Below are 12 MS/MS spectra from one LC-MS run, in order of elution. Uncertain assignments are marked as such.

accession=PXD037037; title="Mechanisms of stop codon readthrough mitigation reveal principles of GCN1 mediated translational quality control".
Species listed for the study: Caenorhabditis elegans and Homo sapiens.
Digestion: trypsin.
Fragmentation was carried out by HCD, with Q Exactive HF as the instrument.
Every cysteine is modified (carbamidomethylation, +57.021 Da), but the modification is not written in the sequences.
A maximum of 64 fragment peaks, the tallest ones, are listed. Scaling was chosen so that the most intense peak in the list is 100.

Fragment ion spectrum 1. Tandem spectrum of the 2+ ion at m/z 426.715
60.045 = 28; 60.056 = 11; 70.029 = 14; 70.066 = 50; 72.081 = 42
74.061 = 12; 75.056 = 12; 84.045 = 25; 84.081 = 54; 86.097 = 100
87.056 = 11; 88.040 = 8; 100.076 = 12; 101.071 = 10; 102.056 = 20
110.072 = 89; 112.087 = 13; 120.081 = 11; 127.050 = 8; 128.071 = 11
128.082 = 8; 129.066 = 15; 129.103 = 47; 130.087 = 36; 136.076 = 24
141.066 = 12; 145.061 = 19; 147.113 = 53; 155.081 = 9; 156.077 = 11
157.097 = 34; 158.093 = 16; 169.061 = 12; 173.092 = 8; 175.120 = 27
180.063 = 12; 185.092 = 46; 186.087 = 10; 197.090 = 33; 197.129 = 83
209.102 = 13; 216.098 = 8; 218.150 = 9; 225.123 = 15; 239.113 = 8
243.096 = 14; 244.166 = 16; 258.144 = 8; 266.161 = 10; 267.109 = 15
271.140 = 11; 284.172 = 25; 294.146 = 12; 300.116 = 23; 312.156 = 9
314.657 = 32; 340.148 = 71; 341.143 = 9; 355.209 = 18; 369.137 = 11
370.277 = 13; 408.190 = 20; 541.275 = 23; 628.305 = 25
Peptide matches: {"(pyro)-QLSGEAHK": "99%"}
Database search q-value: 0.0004 | Measured neutral mass: 851.415 Da
Peak assignments: immonium S = 60.045, a1 = 84.045, immonium K-NH3 = 84.081, immonium L/I = 86.097, immonium Q = 101.071, immonium E = 102.056, immonium H = 110.072, y1-H2O = 129.103, y1-NH3 = 130.087, y1 = 147.113, a2 = 197.129, b2 = 225.123, LSG internal = 258.144, y2-H2O = 266.161, y5++ = 271.140, y2 = 284.172, b3-H2O = 294.146, b3 = 312.156, y6++ = 314.657, y3 = 355.209, y5 = 541.275, y6 = 628.305

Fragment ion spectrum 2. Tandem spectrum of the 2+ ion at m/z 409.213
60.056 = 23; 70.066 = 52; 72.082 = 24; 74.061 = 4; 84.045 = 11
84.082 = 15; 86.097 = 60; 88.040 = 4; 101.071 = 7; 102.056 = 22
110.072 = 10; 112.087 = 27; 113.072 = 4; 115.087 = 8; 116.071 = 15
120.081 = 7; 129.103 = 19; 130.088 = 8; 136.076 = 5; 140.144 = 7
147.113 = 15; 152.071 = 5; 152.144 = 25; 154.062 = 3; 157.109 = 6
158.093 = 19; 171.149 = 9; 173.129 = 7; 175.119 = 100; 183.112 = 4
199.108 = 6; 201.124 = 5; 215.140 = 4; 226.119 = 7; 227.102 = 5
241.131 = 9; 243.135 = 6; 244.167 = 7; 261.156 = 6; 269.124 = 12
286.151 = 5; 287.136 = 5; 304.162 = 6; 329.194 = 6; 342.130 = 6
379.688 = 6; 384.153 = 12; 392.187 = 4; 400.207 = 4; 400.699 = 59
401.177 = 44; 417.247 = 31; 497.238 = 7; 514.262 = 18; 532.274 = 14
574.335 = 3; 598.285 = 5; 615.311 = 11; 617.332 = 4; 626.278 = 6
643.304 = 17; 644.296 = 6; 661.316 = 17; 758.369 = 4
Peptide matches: {"REDGVNK": "98%"}
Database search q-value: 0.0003 | Measured neutral mass: 816.411 Da
Peak assignments: immonium V = 72.082, immonium E-H2O = 84.045, immonium K-NH3 = 84.082, immonium D = 88.040, immonium E = 102.056, immonium R-NH3 = 112.087, y1-H2O = 129.103, y1-NH3 = 130.088, y1 = 147.113, y2 = 261.156, b2-NH3 = 269.124, b2 = 286.151, b3-NH3 = 384.153, precursor-H2O++ = 400.207, precursor-NH3++ = 400.699, b3 = 401.177, y4 = 417.247, y5-H2O = 514.262, y5 = 532.274, y6-H2O = 643.304, y6 = 661.316

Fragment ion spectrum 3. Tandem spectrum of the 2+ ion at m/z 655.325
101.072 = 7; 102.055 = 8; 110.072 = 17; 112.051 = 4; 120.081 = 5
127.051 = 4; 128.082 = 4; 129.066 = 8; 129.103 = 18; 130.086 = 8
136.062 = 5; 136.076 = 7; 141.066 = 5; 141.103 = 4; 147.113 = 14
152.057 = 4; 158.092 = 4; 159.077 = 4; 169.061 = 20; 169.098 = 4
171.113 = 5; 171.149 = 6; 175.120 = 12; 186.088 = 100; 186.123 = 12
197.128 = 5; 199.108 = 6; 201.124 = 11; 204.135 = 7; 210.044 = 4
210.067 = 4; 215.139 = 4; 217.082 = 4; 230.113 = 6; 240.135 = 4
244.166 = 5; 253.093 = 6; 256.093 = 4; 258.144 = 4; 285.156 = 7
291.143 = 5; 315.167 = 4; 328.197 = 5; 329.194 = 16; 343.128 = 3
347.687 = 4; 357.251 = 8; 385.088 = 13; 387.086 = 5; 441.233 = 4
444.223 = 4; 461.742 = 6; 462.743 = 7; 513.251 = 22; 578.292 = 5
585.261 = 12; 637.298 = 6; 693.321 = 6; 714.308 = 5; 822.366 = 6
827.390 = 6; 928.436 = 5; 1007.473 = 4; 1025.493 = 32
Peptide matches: {"GQVPTLEHDEGK": "99%"}
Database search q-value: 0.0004 | Measured neutral mass: 1308.635 Da
Peak assignments: immonium Q = 101.072, immonium E = 102.055, immonium H = 110.072, y1-H2O = 129.103, y1-NH3 = 130.086, y1 = 147.113, a2 = 158.092, b2-NH3 = 169.061, PT-CO internal = 171.113, b2 = 186.088, y2-H2O = 186.123, VP internal = 197.128, PT internal = 199.108, y2 = 204.135, TL internal = 215.139, HD internal = 253.093, b3 = 285.156, y3-H2O = 315.167, PTLE internal = 441.233, y9++ = 513.251, PTLEH internal = 578.292, y5 = 585.261, PTLEHD internal = 693.321, y6 = 714.308, y7 = 827.390, y8 = 928.436, y9-H2O = 1007.473, y9 = 1025.493

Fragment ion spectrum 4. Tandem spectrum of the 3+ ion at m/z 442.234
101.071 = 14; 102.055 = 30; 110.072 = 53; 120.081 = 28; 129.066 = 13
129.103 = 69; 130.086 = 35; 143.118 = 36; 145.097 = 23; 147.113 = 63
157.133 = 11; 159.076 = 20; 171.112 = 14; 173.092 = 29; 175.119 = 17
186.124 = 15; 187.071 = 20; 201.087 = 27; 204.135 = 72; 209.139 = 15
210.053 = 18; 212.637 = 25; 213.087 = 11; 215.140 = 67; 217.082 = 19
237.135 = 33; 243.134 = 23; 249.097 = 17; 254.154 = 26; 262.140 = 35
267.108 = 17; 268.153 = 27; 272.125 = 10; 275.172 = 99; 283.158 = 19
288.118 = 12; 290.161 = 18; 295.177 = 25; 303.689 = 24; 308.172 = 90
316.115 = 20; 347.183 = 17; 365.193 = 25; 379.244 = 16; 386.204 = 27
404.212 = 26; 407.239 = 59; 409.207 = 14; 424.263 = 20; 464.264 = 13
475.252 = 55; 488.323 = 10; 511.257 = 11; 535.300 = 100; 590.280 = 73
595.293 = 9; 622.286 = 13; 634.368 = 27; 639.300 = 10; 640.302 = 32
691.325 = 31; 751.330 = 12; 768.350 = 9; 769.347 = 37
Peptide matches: {"AVHVQVTDAEAGK": "99%"}
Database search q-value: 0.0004 | Measured neutral mass: 1323.680 Da
Peak assignments: immonium Q = 101.071, immonium E = 102.055, immonium H = 110.072, AG internal = 129.066, y1-H2O = 129.103, y1-NH3 = 130.086, a2 = 143.118, y1 = 147.113, DA-CO internal = 159.076, b2 = 171.112, AE-CO internal = 173.092, y2-H2O = 186.124, DA internal = 187.071, AE internal = 201.087, y2 = 204.135, VH-CO internal = 209.139, TD internal = 217.082, VH internal = 237.135, b5++ = 268.153, AEA internal = 272.125, y3 = 275.172, TDA internal = 288.118, b3-H2O = 290.161, b3 = 308.172, DAE internal = 316.115, HVQ internal = 365.193, a4 = 379.244, y4-H2O = 386.204, y4 = 404.212, b4 = 407.239, VHVQ internal = 464.264, y5 = 475.252, b5 = 535.300, y6 = 590.280, b6 = 634.368, y7 = 691.325

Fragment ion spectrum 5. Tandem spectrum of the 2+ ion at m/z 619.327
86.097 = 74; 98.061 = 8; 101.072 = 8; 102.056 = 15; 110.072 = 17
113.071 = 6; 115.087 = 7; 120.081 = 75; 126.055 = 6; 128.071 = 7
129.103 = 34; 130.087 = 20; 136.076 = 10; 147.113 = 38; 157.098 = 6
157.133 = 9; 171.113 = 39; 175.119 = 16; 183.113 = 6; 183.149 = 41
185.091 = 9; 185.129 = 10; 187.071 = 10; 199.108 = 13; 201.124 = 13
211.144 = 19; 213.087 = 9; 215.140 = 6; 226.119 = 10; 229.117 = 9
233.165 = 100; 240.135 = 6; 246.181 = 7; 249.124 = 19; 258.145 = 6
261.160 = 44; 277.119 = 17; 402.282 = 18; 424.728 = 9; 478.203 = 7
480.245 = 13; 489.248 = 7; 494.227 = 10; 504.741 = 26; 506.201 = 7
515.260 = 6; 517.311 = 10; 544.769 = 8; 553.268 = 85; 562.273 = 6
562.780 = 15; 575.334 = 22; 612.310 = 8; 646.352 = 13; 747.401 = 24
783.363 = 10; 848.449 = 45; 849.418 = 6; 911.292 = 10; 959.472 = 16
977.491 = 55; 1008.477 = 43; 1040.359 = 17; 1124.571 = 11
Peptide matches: {"LFETTEDRVK": "99%"}
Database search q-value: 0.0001 | Measured neutral mass: 1236.639 Da
Peak assignments: immonium L/I = 86.097, immonium E = 102.056, immonium F = 120.081, y1-H2O = 129.103, y1-NH3 = 130.087, y1 = 147.113, a2 = 233.165, y2 = 246.181, FE-CO internal = 249.124, b2 = 261.160, FE internal = 277.119, y3 = 402.282, y7++ = 424.728, y8-H2O++ = 480.245, y8++ = 489.248, y4 = 517.311, y9++ = 562.780, y5 = 646.352, y6 = 747.401, y7 = 848.449, y8-H2O = 959.472, y8 = 977.491

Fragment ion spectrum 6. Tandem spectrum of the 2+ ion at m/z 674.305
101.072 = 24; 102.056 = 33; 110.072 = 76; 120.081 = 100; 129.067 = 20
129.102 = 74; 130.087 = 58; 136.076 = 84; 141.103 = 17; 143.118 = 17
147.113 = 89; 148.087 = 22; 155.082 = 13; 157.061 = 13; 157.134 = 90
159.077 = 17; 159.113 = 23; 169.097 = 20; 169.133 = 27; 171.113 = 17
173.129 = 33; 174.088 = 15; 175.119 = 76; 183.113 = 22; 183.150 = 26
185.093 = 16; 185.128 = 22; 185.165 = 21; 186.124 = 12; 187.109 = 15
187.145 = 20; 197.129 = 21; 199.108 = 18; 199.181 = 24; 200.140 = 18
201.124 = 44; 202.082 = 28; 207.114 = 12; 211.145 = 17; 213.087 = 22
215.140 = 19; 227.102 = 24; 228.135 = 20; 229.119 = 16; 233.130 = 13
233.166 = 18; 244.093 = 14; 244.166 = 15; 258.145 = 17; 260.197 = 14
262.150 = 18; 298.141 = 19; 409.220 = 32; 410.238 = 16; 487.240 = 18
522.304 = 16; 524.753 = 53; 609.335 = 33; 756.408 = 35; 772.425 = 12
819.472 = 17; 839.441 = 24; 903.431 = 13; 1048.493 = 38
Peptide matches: {"NSNEM(ox)FSIFSR": "99%"}
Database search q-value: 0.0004 | Measured neutral mass: 1346.595 Da
Peak assignments: immonium E = 102.056, immonium F = 120.081, a2 = 174.088, y1 = 175.119, b2 = 202.082, y2 = 262.150, y3 = 409.220, y4 = 522.304, y5 = 609.335, y6 = 756.408, y7-CH4SO = 839.441

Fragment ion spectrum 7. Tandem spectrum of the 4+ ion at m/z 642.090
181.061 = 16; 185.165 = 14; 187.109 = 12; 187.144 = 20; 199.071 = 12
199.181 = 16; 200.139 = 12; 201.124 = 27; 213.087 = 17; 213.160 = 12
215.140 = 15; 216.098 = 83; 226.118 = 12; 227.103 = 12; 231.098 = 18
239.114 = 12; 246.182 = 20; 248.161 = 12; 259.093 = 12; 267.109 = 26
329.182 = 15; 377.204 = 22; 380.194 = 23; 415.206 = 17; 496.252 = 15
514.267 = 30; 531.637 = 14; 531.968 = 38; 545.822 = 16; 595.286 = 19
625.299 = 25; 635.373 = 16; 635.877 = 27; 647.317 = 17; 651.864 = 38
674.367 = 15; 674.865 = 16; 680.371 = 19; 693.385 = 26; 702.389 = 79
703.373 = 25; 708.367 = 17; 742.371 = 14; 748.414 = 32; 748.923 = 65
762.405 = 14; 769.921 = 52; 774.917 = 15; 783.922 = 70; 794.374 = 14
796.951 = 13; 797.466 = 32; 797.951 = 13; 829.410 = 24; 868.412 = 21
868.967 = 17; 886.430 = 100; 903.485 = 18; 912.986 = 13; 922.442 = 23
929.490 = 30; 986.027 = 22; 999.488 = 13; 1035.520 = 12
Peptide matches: {"SQLEHILLRPDTYIGSVEHTEK": "99%"}
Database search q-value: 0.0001 | Measured neutral mass: 2564.331 Da
Peak assignments: SV internal = 187.109, b2-NH3 = 199.071, PD internal = 213.087, b2 = 216.098, TE internal = 231.098, HT internal = 239.114, EH internal = 267.109, b3 = 329.182, y3 = 377.204, LEH internal = 380.194, y7++ = 415.206, y4-H2O = 496.252, y4 = 514.267, b9++ = 545.822, b5 = 595.286, y5-H2O = 625.299, b11++ = 651.864, a6 = 680.371, b12-H2O++ = 693.385, b12++ = 702.389, y18+++ = 703.373, b6 = 708.367, y6 = 742.371, b13-H2O++ = 774.917, b13++ = 783.922, y7 = 829.410, y8-H2O = 868.412, b15++ = 868.967, y8 = 886.430, b16-H2O++ = 903.485, y16++ = 929.490, y17++ = 986.027

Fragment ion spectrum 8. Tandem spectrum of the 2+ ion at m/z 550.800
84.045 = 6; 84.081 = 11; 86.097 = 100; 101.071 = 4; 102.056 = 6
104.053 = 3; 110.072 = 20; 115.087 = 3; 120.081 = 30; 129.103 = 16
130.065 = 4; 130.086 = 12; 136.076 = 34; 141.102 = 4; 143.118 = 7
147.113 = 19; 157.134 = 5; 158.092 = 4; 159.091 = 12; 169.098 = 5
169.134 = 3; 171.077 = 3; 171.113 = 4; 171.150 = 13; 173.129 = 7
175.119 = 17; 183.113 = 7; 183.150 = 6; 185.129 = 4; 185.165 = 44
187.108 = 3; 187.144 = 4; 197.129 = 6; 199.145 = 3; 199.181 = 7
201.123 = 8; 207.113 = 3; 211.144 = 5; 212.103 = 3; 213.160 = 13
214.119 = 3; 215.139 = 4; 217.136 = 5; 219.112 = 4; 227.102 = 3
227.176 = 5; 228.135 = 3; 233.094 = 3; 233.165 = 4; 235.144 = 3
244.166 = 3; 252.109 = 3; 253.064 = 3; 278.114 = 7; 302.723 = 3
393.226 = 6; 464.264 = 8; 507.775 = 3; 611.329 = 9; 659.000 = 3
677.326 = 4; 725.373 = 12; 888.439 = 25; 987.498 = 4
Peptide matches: {"LVYNFAFAR": "99%"}
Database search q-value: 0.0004 | Measured neutral mass: 1099.585 Da
Peak assignments: immonium L/I = 86.097, immonium F = 120.081, immonium Y = 136.076, y1-NH3 = 158.092, y1 = 175.119, a2 = 185.165, b2 = 213.160, FA internal = 219.112, YN internal = 278.114, y3 = 393.226, y4 = 464.264, y5 = 611.329, y6 = 725.373, y7 = 888.439, y8 = 987.498

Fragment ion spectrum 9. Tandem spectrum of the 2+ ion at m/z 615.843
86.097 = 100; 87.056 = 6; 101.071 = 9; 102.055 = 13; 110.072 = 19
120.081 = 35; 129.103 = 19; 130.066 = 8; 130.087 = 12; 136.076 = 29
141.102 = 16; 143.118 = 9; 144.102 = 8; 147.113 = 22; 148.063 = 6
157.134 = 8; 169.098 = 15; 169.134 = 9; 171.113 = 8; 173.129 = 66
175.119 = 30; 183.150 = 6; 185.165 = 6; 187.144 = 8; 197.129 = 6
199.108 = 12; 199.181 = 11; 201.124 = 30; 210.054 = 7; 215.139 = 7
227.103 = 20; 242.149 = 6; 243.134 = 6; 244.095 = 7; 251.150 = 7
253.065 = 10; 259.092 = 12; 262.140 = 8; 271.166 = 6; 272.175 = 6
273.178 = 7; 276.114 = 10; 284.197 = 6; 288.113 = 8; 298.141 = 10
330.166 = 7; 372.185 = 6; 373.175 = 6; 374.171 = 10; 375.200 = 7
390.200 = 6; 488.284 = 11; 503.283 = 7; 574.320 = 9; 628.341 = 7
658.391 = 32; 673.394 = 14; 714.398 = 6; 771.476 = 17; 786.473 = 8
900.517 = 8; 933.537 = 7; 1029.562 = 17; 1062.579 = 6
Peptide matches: {"APEFIVALQDK": "99%"}
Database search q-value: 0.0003 | Measured neutral mass: 1229.671 Da
Peak assignments: immonium L/I = 86.097, immonium Q = 101.071, immonium E = 102.055, immonium F = 120.081, y1-H2O = 129.103, y1-NH3 = 130.087, a2 = 141.102, y1 = 147.113, b2 = 169.098, y2 = 262.140, IVA internal = 284.197, b3 = 298.141, y3-H2O = 372.185, y3-NH3 = 373.175, PEF internal = 374.171, y3 = 390.200, y4 = 503.283, y5 = 574.320, y6 = 673.394, y7 = 786.473, y8 = 933.537, y9 = 1062.579

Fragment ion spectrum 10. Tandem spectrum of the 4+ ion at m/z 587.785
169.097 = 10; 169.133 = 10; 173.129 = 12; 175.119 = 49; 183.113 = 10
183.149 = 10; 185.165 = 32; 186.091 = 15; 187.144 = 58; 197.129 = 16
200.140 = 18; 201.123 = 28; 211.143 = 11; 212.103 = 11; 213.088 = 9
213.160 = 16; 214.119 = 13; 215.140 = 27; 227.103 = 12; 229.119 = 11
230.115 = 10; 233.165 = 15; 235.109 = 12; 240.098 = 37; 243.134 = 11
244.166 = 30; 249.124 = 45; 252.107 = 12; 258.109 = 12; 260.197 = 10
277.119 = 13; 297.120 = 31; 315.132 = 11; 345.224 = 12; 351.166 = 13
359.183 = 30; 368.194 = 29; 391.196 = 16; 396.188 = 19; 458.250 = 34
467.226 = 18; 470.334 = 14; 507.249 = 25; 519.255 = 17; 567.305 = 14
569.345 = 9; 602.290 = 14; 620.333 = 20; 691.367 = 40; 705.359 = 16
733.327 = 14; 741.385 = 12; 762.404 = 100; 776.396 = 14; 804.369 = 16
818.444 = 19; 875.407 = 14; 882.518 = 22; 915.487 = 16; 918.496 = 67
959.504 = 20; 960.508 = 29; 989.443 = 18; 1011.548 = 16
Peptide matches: {"FELDRIDGIVHNAAM(ox)MQSER": "50%", "FELDRIDGIVHNAAMM(ox)QSER": "40%"}
Measured neutral mass: 2347.111 Da
Peak assignments, assuming the first: y1 = 175.119, a2 = 249.124, b2 = 277.119, y3 = 391.196, y4 = 519.255, b12++ = 705.359, y6-CH4SO = 733.327, b14++ = 776.396, y7-CH4SO = 804.369, y8-CH4SO = 875.407, y9-CH4SO = 989.443

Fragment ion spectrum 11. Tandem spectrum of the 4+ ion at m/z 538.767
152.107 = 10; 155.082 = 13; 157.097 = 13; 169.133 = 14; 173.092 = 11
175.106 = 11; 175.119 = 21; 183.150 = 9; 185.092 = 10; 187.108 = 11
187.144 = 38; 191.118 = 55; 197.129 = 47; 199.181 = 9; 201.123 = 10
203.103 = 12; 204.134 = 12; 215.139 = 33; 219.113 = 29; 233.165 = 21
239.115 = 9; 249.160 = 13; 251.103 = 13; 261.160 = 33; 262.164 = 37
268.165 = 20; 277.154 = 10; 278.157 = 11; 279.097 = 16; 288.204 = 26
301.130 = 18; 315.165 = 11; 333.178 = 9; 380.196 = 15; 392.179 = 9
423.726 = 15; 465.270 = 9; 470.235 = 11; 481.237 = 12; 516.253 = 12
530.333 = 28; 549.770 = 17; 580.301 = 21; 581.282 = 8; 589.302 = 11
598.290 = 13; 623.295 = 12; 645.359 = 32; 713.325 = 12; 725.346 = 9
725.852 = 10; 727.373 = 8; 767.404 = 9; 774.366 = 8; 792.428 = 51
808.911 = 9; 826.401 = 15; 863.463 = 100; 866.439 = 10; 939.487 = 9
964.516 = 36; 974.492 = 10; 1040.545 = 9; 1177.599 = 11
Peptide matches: {"FATTDYLYHTLLDQHEGK": "99%"}
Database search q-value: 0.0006 | Measured neutral mass: 2151.039 Da
Peak assignments: y2-NH3 = 187.108, a2 = 191.118, y2 = 204.134, b2 = 219.113, y3-H2O = 315.165, y3 = 333.178, DYL internal = 392.179, y4 = 470.235, y10-H2O++ = 580.301, y10++ = 589.302, y5 = 598.290, y6 = 713.325, y12++ = 727.373, y13++ = 808.911, y7 = 826.401, y8 = 939.487, y9 = 1040.545, y10 = 1177.599

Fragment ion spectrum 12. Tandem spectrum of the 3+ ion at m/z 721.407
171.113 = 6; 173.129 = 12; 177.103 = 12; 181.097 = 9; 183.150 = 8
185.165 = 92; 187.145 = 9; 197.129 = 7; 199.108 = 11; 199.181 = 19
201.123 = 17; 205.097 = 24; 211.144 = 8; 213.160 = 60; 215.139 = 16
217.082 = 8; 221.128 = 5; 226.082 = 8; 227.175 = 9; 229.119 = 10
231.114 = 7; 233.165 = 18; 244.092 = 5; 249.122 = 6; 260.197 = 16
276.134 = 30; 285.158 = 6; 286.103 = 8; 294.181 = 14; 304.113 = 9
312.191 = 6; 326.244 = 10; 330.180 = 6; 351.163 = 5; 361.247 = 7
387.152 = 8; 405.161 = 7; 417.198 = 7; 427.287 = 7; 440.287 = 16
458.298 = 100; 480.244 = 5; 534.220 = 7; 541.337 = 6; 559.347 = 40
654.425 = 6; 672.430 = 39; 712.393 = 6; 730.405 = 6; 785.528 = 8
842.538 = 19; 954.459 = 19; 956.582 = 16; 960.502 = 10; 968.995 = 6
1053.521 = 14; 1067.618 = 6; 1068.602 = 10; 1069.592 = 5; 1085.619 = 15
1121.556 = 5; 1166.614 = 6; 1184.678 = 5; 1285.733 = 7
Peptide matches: {"VILTSDTFTVENGLLTPTLK": "99%"}
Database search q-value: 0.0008 | Measured neutral mass: 2161.199 Da
Peak assignments: GL internal = 171.113, TV-CO internal = 173.129, TP-H2O internal = 181.097, a2 = 185.165, LT-CO internal = 187.145, LT-H2O internal = 197.129, TP internal = 199.108, IL-CO internal = 199.181, TV internal = 201.123, b2 = 213.160, LT internal = 215.139, DT internal = 217.082, TF-CO internal = 221.128, EN-H2O internal = 226.082, IL internal = 227.175, VE internal = 229.119, TF-H2O internal = 231.114, EN internal = 244.092, TF internal = 249.122, y2 = 260.197, NGL internal = 285.158, TSD-H2O internal = 286.103, LTP-H2O internal = 294.181, TSD internal = 304.113, LTP internal = 312.191, b3 = 326.244, y3 = 361.247, TSDT internal = 405.161, LTSD internal = 417.198, b4 = 427.287, y4-H2O = 440.287, y4 = 458.298, y5-H2O = 541.337, y5 = 559.347, y6-H2O = 654.425, y6 = 672.430, b7-H2O = 712.393, b7 = 730.405, y7 = 785.528, y8 = 842.538, y9 = 956.582, b9-H2O = 960.502, y10-H2O = 1067.618, y10-NH3 = 1068.602, y10 = 1085.619, y11 = 1184.678, y12 = 1285.733